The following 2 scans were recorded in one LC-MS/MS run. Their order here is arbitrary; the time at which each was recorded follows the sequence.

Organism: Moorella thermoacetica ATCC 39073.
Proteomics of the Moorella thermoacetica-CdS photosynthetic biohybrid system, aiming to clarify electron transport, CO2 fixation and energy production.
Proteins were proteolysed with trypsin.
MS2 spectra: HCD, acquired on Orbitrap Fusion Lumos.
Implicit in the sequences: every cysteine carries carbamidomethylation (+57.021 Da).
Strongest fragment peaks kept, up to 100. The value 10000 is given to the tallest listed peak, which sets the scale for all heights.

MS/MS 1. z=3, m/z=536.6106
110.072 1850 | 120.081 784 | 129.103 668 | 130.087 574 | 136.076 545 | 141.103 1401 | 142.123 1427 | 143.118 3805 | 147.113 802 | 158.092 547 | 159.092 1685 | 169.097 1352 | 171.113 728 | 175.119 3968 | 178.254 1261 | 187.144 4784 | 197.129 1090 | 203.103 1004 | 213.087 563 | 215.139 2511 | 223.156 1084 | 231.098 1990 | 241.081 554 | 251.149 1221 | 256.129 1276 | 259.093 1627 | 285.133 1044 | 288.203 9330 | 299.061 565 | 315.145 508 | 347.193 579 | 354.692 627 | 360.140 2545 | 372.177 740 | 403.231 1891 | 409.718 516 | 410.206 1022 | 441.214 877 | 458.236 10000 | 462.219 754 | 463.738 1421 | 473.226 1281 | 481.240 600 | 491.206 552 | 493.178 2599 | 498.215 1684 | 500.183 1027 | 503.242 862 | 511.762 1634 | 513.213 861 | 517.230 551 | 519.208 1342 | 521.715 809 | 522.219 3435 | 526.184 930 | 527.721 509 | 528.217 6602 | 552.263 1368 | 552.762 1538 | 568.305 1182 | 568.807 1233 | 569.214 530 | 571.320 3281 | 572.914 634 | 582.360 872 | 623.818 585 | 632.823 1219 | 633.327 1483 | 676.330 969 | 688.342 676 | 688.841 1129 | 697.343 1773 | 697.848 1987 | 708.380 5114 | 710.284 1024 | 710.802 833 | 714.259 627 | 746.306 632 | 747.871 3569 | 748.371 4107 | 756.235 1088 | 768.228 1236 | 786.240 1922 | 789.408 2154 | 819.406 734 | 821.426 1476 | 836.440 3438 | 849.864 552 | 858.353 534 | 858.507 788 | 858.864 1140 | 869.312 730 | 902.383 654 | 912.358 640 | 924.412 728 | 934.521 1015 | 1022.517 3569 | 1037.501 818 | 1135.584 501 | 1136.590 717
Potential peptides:
  ITEEIWQHLPGER	99%
Marked peaks: y(1) at 175.119 | y(4) at 458.236 | y(5) at 571.320 | y(6) at 708.380 | y(6)^2+ at 354.692 | y(7) at 836.440 | y(8) at 1022.517 | y(8)^2+ at 511.762 | y(9)^2+ at 568.305 | y(10)^2+ at 632.823 | y(11)^2+ at 697.343 | y(12)^2+ at 747.871 | b(2) at 215.139 | b(4) at 473.226 | b(8) at 1037.501 | y(1)-NH3 at 158.092 | y(4)-NH3 at 441.214 | y(7)-NH3 at 819.406 | y(7)-H2O^2+ at 409.718 | y(7)-NH3^2+ at 410.206 | y(10)-H2O^2+ at 623.818 | y(11)-H2O^2+ at 688.342 | y(11)-NH3^2+ at 688.841 | b(2)-H2O at 197.129 | a(2) at 187.144 | internal TEE at 360.140 | internal EEI at 372.177 | immonium H at 110.072 | immonium W at 159.092 | y(9)^2+ M+1 at 568.807 | y(10)^2+ M+1 at 633.327 | y(11)^2+ M+1 at 697.848 | y(12)^2+ M+1 at 748.371
Eluted at 66.7 min

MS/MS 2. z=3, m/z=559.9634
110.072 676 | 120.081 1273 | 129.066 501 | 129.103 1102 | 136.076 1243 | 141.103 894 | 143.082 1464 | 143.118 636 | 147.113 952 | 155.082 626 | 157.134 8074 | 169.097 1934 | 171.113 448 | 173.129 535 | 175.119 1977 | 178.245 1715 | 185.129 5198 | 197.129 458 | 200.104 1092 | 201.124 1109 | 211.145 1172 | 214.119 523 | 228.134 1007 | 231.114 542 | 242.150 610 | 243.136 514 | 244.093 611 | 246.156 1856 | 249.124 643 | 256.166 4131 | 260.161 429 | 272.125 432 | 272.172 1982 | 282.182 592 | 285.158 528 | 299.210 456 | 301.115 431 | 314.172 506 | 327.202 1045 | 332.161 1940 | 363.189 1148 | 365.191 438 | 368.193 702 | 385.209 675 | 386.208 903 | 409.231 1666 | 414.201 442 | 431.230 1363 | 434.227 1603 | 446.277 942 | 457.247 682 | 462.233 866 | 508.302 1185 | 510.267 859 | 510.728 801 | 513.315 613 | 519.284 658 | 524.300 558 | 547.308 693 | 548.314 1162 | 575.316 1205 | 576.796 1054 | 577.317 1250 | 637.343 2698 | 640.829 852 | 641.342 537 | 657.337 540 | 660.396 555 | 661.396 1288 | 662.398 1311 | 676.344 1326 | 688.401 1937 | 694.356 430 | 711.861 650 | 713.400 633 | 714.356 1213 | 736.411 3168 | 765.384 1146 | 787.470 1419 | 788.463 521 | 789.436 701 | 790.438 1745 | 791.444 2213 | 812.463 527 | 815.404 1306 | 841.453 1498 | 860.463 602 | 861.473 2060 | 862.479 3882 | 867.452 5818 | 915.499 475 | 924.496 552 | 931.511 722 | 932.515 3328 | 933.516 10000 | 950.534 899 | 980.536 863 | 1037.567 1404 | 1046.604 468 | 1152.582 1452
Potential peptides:
  AALAAGADGIMVEVHPR	99%
Marked peaks: y(1) at 175.119 | y(2) at 272.172 | y(3) at 409.231 | y(4) at 508.302 | y(5) at 637.343 | y(6) at 736.411 | y(7) at 867.452 | y(7)^2+ at 434.227 | y(8) at 980.536 | y(9) at 1037.567 | y(9)^2+ at 519.284 | y(10) at 1152.582 | y(10)^2+ at 576.796 | y(12)^2+ at 640.829 | y(13)^2+ at 676.344 | y(14)^2+ at 711.861 | b(2) at 143.082 | b(3) at 256.166 | b(4) at 327.202 | a(4) at 299.210 | internal AAG at 200.104 | internal GAD at 244.093 | internal GADG at 301.115 | immonium H at 110.072
Eluted at 58.3 min